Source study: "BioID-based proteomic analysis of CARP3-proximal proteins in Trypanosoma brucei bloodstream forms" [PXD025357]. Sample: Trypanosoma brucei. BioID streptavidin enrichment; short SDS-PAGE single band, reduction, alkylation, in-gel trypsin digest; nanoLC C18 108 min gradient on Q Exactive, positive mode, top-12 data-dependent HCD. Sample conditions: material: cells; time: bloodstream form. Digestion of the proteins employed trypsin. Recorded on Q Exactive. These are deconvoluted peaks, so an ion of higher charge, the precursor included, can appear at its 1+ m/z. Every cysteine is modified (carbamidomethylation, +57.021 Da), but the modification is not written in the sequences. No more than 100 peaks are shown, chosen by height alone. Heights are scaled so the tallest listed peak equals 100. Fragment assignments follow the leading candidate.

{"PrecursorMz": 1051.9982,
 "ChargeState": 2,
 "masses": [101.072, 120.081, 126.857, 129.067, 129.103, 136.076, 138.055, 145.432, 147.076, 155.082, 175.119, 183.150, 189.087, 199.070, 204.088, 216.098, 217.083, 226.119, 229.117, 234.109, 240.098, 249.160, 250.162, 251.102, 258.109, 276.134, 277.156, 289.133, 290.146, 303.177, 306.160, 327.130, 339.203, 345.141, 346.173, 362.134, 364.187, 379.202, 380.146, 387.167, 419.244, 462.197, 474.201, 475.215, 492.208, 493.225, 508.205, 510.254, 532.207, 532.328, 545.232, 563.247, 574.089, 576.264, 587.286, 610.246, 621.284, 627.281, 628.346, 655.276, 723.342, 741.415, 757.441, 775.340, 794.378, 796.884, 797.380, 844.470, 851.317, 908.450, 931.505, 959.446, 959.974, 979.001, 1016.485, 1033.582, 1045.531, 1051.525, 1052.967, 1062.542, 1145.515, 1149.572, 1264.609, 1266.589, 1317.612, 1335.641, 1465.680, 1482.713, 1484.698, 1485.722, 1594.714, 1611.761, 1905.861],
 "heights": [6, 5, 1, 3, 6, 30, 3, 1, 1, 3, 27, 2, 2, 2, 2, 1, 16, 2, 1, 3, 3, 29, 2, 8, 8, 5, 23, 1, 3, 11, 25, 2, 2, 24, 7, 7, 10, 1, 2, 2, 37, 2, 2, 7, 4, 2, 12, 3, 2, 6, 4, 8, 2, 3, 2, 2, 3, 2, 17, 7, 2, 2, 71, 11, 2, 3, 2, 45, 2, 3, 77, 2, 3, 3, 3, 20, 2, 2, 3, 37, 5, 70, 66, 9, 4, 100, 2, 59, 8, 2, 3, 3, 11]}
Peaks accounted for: imm Q at 101.072, imm F at 120.081, imm Y at 136.076, y1 at 175.119, int(SE-CO) at 189.087, int(SE-H2O) at 199.070, int(SE) at 217.083, int(PQ) at 226.119, int(EQ-H2O) at 240.098, a2 at 249.160, a2 isotope at 250.162, int(YS) at 251.102, int(EQ) at 258.109, int(QF) at 276.134, b2 at 277.156, y2-NH3 at 289.133, y2 at 306.160, int(SEQ-H2O) at 327.130, int(PQI) at 339.203, int(SEQ) at 345.141, b3-H2O at 346.173, int(YSE-H2O) at 362.134, b3 at 364.187, int(YSE) at 380.146, y3 at 419.244, int(QFAD) at 462.197, b4-H2O at 475.215, int(SEQF) at 492.208, b4 at 493.225, int(YSEQ) at 508.205, y4 at 532.328, b5 at 621.284, y6 at 757.441, y14-H2O++ at 796.884, y14-H2O++ isotope at 797.380, y7 at 844.470, y8 at 931.505, y9 at 1062.542, y10 at 1149.572, y11 at 1264.609, y12 at 1335.641, y13-NH3 at 1465.680, y13 at 1482.713
Assignment: IYSEQFADSMSSPQIIMR
Assignment confidence: near certain, 99%
Modifications: none
Formula: C91H143N23O30S2
Monoisotopic mass: 2101.9813 Da
Backbone bonds with an ion: 15 of 17
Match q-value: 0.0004
Protein: dolichyl-diphosphooligosaccharide--protein glycotransferase (Tb05.28F8.500, Q57W35)
Residues: 554-571
Protein's organism: Trypanosoma brucei
Order not fixed by the main ion series: I1-Y2, P13-Q14